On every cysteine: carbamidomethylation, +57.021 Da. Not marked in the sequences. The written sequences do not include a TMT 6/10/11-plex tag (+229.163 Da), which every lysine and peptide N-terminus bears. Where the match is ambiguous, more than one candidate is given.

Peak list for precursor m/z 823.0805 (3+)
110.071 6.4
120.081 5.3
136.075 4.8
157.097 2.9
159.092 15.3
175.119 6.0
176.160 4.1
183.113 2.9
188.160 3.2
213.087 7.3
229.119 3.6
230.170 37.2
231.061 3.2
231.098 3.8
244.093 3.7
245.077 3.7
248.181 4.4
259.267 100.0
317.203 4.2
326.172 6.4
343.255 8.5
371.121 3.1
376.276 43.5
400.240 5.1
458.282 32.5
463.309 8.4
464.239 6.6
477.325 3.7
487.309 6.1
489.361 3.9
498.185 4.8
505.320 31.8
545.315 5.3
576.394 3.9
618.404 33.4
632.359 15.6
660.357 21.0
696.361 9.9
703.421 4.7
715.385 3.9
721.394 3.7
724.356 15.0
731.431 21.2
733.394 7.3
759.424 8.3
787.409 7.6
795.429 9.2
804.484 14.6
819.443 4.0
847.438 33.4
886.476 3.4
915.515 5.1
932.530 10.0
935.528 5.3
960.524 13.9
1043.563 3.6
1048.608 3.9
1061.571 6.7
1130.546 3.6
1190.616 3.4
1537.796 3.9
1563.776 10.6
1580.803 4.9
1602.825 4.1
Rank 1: LN[+0.9840]SSTNLTEDDDQWLEK
Probability: 99%
PTMs: deamidation on N2; Precursor mass error: +1.2 ppm; Matched intensity: 49%; Taxon: Bacillus subtilis; Neutral mass: 2466.220 Da; Stretches of unproven order: S4-T5, D10-Q13
Fragment assignments: 159.092 = imm(W), 213.087 = int. TE-H2O, 230.170 = cleaved tag, 231.061 = int. DD, 231.098 = int. TE, 244.093 = int. DQ, 245.077 = int. ED, 343.255 = b1+, 376.276 = y1+, 458.282 = b2+, 487.309 = y2-H2O+, 505.320 = y2+, 545.315 = b3+, 618.404 = y3+, 715.385 = b5-H2O+, 733.394 = b5+, 804.484 = y4+, 819.443 = a6+, 847.438 = b6+, 915.515 = y5-NH3+, 932.530 = a7+, 960.524 = b7+, 1043.563 = b8-H2O+, 1061.571 = b8+, 1190.616 = b9+

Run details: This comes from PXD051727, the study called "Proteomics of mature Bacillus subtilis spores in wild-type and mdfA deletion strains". The sample derives from Bacillus subtilis PY79. Sample conditions: strain: PY79; material: mature spores; extract: high pH reversed-phase peptide fraction; fraction: 1. Digestion enzyme: trypsin. Note that the instrument was Orbitrap Fusion.